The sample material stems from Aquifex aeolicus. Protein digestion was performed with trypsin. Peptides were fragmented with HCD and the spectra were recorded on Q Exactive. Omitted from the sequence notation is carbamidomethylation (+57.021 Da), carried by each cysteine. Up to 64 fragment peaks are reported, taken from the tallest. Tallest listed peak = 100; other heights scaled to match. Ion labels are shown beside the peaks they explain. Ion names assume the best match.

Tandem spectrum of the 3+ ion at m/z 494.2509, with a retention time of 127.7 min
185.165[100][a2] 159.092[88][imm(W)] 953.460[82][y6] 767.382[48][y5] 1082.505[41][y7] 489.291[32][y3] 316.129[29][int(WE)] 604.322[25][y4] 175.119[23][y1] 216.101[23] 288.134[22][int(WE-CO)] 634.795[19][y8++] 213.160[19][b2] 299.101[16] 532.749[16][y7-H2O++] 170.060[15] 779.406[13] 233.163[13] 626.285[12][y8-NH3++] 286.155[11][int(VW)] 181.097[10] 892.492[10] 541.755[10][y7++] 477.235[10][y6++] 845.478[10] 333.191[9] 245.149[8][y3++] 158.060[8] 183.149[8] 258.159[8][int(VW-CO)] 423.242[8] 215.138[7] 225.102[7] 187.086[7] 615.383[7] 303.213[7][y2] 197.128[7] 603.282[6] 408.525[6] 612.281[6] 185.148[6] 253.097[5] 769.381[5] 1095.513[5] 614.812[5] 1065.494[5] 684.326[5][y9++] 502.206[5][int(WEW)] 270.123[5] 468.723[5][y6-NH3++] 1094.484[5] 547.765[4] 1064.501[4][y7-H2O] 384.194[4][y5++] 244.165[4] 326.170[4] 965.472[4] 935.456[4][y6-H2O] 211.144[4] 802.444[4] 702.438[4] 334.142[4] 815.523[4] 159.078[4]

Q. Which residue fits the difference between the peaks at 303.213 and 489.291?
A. The peaks are 186.078 apart, matching tryptophan (W) with residue mass 186.079.

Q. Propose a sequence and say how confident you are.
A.
- LVWEWYDWKR 0.99

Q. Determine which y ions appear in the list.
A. y1, y2, y3, y4, y5, y6, y7, y8 and y9.